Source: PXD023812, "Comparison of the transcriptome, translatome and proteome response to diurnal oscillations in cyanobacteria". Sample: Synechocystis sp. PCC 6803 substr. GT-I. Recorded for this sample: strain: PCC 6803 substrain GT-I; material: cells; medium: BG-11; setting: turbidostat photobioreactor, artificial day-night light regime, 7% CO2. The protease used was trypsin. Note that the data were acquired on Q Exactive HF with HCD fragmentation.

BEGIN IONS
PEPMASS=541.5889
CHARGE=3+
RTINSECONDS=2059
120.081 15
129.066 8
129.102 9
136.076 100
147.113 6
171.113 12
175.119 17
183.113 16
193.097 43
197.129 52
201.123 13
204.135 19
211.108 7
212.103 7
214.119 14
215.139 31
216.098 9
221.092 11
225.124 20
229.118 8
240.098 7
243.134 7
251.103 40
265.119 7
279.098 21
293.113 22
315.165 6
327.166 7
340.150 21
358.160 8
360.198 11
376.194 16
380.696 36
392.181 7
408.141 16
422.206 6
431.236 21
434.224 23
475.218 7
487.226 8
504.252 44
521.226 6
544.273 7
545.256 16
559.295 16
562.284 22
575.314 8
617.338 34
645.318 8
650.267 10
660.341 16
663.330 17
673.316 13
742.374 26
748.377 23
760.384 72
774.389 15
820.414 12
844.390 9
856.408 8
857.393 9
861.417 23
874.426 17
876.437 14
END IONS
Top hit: ELDYEVNPTQTEGK
Confidence: firm
Alternative assignments: nothing close
Mods: none
Formula: C69H107N17O28
Mass error: -1.4 ppm
Intensity explained: 57%
Cleavages seen: 11 of 13
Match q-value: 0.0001
Protein: Photosystem II assembly factor Ycf39 (ycf39, P74429)
Species: Synechocystis sp.
Precursor neutral mass: 1621.745 Da
Residues the ladder does not order: E1-L2, T11-E12
Peak labels: [(147.113, "y1+"), (204.135, "y2+"), (434.224, "y4+"), (562.284, "y5+"), (663.330, "y6+"), (760.384, "y7+"), (380.696, "y7++"), (874.426, "y8+"), (243.134, "b2+"), (358.160, "b3+"), (521.226, "b4+"), (650.267, "b5+"), (129.102, "y1-H2O+"), (315.165, "y3-H2O+"), (544.273, "y5-H2O+"), (545.256, "y5-NH3+"), (645.318, "y6-H2O+"), (742.374, "y7-H2O+"), (856.408, "y8-H2O+"), (857.393, "y8-NH3+"), (225.124, "b2-H2O+"), (340.150, "b3-H2O+"), (215.139, "a2+"), (201.123, "int. LD-CO"), (212.103, "int. NP"), (214.119, "int. VN"), (229.118, "int. LD"), (251.103, "int. DY-CO"), (265.119, "int. YE-CO"), (279.098, "int. DY"), (293.113, "int. YE"), (327.166, "int. PTQ"), (392.181, "int. LDY"), (408.141, "int. DYE"), (136.076, "imm Y")]